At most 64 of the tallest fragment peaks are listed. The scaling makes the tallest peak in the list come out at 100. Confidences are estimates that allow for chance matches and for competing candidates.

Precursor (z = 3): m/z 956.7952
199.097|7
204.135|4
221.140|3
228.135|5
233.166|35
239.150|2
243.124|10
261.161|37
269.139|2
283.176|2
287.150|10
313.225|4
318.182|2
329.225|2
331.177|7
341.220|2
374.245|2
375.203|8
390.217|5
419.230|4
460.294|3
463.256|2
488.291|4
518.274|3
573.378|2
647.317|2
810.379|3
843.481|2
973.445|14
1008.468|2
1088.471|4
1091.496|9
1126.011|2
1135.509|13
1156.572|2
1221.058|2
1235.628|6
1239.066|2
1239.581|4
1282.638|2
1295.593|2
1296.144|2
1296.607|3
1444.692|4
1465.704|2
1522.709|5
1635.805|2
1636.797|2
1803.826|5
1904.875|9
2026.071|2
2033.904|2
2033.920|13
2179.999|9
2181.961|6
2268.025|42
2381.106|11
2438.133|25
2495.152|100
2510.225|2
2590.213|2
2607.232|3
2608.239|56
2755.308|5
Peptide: LFIGGLSFETTEESLRN(+0.98)YYEQWGK
Probability: 0.99
Modifications: deamidation on N17; Molecular formula: C132H190N30O42; Theoretical neutral mass: 2867.3654 Da; Matched intensity: 72%; Protein: Heterogeneous nuclear ribonucleoproteins A2/B1 (HNRNPA2B1, P22626); Location: 23-46; Taxon: Homo sapiens; Precursor neutral mass: 2867.364 Da; Order not shown by the fragments: S7-F8, T11-E13, S14-R16, G23-K24
Peak assignments: 204.135 is y2, 228.135 is int. IGG, 233.166 is a2, 261.161 is b2, 318.182 is int. FIG, 341.220 is int. IGGL, 374.245 is b3, 375.203 is int. FIGG, 390.217 is y3, 460.294 is a5, 488.291 is b5, 518.274 is y4, 647.317 is y5, 810.379 is y6, 973.445 is y7, 1088.471 is y8, 1239.066 is y21-H2O++, 1444.692 is y11, 1803.826 is y14, 1904.875 is y15, 2033.904 is y16, 2268.025 is y18, 2381.106 is y19, 2438.133 is y20, 2495.152 is y21, 2590.213 is y22-H2O, 2608.239 is y22, 2755.308 is y23

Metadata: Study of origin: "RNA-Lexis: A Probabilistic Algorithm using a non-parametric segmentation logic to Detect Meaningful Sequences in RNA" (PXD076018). Sample origin: Homo sapiens. The proteins underwent trypsin digestion. Which instrument? Orbitrap Exploris 480. Fragment peaks have been charge-reduced to 1+ wherever their charge could be determined.